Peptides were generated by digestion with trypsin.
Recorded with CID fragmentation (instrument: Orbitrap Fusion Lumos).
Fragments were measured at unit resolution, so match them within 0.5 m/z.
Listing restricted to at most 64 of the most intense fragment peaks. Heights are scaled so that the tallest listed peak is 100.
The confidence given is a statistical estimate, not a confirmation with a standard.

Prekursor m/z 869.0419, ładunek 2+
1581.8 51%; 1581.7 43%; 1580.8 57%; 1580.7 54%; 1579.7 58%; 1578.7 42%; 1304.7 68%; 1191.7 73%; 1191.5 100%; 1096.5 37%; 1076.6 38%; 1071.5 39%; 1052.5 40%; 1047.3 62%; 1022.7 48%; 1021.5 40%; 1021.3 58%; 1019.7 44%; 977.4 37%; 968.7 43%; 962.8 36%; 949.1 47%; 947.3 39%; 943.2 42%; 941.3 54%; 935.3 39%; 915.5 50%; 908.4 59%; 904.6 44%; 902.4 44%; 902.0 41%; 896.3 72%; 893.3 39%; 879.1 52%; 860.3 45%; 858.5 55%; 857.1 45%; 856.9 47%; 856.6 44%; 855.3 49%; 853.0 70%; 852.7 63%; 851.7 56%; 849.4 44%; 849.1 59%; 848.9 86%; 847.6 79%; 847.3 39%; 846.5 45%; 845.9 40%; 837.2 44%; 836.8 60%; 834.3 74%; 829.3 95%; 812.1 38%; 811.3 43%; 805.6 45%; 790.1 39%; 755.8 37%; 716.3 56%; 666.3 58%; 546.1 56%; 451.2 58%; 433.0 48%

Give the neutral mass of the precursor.
The expression (m/z − 1.00728) × 2 evaluates to 1736.069 Da.

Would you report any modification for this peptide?
Yes. On the peptide: a TMTpro tag on the N-terminus, glutarylation on K6 and a TMTpro tag on K9.

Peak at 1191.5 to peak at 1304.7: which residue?
The interval measures 113.2 and matches leucine or isoleucine (L/I), residue mass 113.1.

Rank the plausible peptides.
(+304.21)-QIGIIK(+114.03)TNK(+304.21) (90%)

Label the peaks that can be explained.
y1 at 451.2, y3 at 666.3, b4 at 716.3, y4 at 908.4, y5 at 1021.5, b6 at 1071.5, y7 at 1191.5, y8 at 1304.7

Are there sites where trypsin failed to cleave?
Zero missed sites.